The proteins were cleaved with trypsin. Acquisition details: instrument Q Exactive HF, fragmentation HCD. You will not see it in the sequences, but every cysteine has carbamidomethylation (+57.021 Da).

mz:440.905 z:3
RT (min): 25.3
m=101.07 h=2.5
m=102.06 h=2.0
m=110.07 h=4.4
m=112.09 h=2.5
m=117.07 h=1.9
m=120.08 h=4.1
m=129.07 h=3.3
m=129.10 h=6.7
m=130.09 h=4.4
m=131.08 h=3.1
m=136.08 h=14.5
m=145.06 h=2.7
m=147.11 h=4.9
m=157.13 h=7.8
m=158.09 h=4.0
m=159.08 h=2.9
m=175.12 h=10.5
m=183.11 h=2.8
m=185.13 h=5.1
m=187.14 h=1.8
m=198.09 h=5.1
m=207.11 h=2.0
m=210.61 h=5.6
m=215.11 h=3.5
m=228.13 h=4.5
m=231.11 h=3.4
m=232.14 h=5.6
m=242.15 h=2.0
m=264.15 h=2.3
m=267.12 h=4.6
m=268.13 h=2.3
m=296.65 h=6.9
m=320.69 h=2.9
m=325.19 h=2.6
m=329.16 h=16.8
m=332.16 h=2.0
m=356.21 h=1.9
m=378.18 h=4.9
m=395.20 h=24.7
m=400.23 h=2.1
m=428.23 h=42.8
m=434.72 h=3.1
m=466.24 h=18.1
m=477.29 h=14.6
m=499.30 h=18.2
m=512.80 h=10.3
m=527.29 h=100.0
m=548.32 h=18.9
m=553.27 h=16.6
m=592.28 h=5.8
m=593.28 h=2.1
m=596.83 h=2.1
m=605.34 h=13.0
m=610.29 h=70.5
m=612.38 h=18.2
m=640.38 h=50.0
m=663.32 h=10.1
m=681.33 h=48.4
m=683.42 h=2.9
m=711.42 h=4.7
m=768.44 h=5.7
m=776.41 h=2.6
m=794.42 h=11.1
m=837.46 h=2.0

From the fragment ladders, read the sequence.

Precursor neutral mass is 1319.693 Da (m/z 440.905, charge state 3+).

y ions: C-terminus first, starting mass water plus a proton (19.018):
y1 175.12: +156.10 = R
y2 232.14: +57.02 = G
y3 395.20: +163.06 = Y
y4 466.24: +71.04 = A
y5 553.27: +87.03 = S
y6 610.29: +57.02 = G
y7 681.33: +71.04 = A
y8 794.42: +113.09 = L/I
Difference between MH+ and the last y ion: 526.28 = a gap, not read here

b series (read from the N-terminus; start 1.007, a proton):
b 329.16: +328.15 = a gap, not read here
b 428.23: +99.07 = V
b 527.29: +99.06 = V
b 640.38: +113.09 = L/I
b 711.42: +71.04 = A
b 768.44: +57.02 = G

So far the sequence reads {328.15}VVLAGSAYGR, with masses in place of the unread parts. Each L may be isoleucine.

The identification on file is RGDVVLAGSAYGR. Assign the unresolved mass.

328.15: RGD, 328.150 by calculation
Calculated mass 1319.695 Da; observed 1319.693 Da.

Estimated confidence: near certain, 99%
Interpreted peaks: int. AG-CO at 101.07 | imm. R-NH3 at 112.09 | int. GS-CO at 117.07 | int. AG at 129.07 | int. SA-CO at 131.08 | imm. Y at 136.08 | int. GS at 145.06 | int. LA-CO at 157.13 | y1-NH3 at 158.09 | int. SA at 159.08 | y1 at 175.12 | int. LA at 185.13 | y2-NH3 at 215.11 | y2 at 232.14 | int. LAG at 242.15 | b5 2+ at 264.15 | y5-H2O 2+ at 268.13 | y6-H2O 2+ at 296.65 | b6 2+ at 320.69 | b3 at 329.16 | y7-H2O 2+ at 332.16 | b7 2+ at 356.21 | y3-NH3 at 378.18 | y3 at 395.20 | a4 at 400.23 | b4 at 428.23 | y4 at 466.24 | a5 at 499.30 | b5 at 527.29 | y5 at 553.27 | y6-H2O at 592.28 | y6 at 610.29 | a6 at 612.38 | b6 at 640.38 | y7-H2O at 663.32 | y7 at 681.33 | a7 at 683.42 | b7 at 711.42 | b8 at 768.44 | y8-H2O at 776.41 | y8 at 794.42 | b9-H2O at 837.46